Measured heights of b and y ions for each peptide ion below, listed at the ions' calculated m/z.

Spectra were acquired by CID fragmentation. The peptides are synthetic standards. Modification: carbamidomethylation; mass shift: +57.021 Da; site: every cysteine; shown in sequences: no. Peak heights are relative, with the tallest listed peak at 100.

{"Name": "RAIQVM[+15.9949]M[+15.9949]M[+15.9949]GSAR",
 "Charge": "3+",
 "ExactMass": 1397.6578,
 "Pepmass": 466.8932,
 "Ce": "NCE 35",
 "mass_to_charge": [175.119,228.146,235.148,246.156,284.682,333.188,341.230,342.644,358.200,390.210,416.162,431.717,505.235,529.725,533.746,537.245,568.357,577.262,586.267,612.780,684.280,715.392,831.316,862.427,930.384],
 "i": [7,7,11,7,14,14,43,61,86,68,100,61,57,25,4,50,68,7,14,7,86,29,29,4,7],
 "annotation": ["y_1","b_2","b_4^2+","y_2","b_5^2+","y_3","b_3","y_6^2+","b_6^2+","y_4","y_7^2+","b_7^2+","b_8^2+","y_9^2+","b_9^2+","y_5","b_5","b_10^2+","y_10^2+","b_11^2+","y_6","b_6","y_7","b_7","y_8"]}

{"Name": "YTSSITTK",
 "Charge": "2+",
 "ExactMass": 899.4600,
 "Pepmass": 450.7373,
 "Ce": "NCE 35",
 "mass_to_charge": [248.160,265.118,349.208,462.292,549.324,636.356,737.404],
 "i": [2,40,3,2,6,100,9],
 "annotation": ["y_2","b_2","y_3","y_4","y_5","y_6","y_7"]}

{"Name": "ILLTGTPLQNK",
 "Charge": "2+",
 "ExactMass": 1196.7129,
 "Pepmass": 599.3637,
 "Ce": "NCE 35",
 "mass_to_charge": [227.175,261.156,340.259,379.214,389.214,429.738,441.307,486.280,498.329,502.298,542.822,696.429,700.399,757.420,809.513,858.468,937.572,971.552,1051.615,1084.636],
 "i": [51,18,30,2,16,3,29,92,13,8,15,2,30,92,7,100,15,97,11,8],
 "annotation": ["b_2","y_2","b_3","y_7^2+","y_3","y_8^2+","b_4","y_9^2+","b_5","y_4","y_10^2+","b_7","y_6","y_7","b_8","y_8","b_9","y_9","b_10","y_10"]}

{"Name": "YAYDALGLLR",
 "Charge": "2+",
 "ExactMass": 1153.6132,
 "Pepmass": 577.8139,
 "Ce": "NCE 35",
 "mass_to_charge": [175.119,235.108,288.203,398.171,401.287,458.309,460.764,496.282,513.198,571.393,584.235,642.430,697.319,754.341,757.457,867.425,920.520,980.509,991.557],
 "i": [3,24,13,9,11,77,21,2,16,29,2,28,31,6,44,11,100,8,8],
 "annotation": ["y_1","b_2","y_2","b_3","y_3","y_4","y_8^2+","y_9^2+","b_4","y_5","b_5","y_6","b_6","b_7","y_7","b_8","y_8","b_9","y_9"]}

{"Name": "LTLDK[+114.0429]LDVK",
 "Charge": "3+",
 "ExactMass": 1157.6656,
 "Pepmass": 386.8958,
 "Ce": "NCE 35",
 "mass_to_charge": [147.113,215.139,246.181,343.198,358.719,361.208,399.740,416.232,443.250,457.253,472.774,523.298,685.388,716.430,831.457],
 "i": [3,17,34,5,12,10,3,11,6,20,100,51,2,1,2],
 "annotation": ["y_1","b_2","y_2","b_5^2+","y_5^2+","y_3","b_6^2+","y_6^2+","b_4","b_7^2+","y_7^2+","y_8^2+","b_5","y_5","y_6"]}

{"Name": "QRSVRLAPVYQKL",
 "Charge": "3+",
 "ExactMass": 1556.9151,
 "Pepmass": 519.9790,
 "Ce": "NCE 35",
 "mass_to_charge": [260.197,314.188,370.730,374.224,406.248,454.775,471.267,504.309,585.841,593.869,627.369,637.385,649.870,650.387,713.917,715.436],
 "i": [8,2,2,1,4,3,2,24,41,4,1,2,100,100,39,10],
 "annotation": ["y_2","b_5^2+","b_6^2+","y_6^2+","b_7^2+","b_8^2+","b_4","b_9^2+","b_10^2+","y_10^2+","b_5","y_11^2+","b_11^2+","y_5","b_12^2+","y_12^2+"]}

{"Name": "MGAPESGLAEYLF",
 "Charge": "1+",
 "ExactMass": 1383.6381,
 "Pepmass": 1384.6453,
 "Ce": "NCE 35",
 "mass_to_charge": [630.255,743.339,755.397,812.419,814.376,899.451,943.419,1106.482,1125.546,1196.583,1219.566,1253.605],
 "i": [1,7,2,4,9,4,26,51,58,8,100,2],
 "annotation": ["b_7","b_8","y_6","y_7","b_9","y_8","b_10","b_11","y_10","y_11","b_12","y_12"]}

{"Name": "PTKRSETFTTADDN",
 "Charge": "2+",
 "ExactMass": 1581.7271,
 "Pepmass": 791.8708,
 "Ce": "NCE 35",
 "mass_to_charge": [434.152,483.304,524.775,535.199,570.336,575.299,610.817,636.247,668.331,692.821,699.378,725.844,743.344,783.316,800.426,884.363,947.495,1048.542,1149.590,1220.627,1256.539,1335.654],
 "i": [2,2,2,4,1,5,15,6,37,2,8,100,5,44,2,2,15,7,3,6,2,1],
 "annotation": ["y_4","b_4","b_9^2+","y_5","b_5","b_10^2+","b_11^2+","y_6","b_12^2+","y_12^2+","b_6","b_13^2+","y_13^2+","y_7","b_7","y_8","b_8","b_9","b_10","b_11","y_11","b_12"]}

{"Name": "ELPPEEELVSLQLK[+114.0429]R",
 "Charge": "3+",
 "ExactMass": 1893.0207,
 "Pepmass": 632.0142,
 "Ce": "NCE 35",
 "mass_to_charge": [243.134,429.761,600.359,664.880,777.928,826.454],
 "i": [8,8,8,8,54,100],
 "annotation": ["b_2","y_6^2+","y_9^2+","y_10^2+","y_12^2+","y_13^2+"]}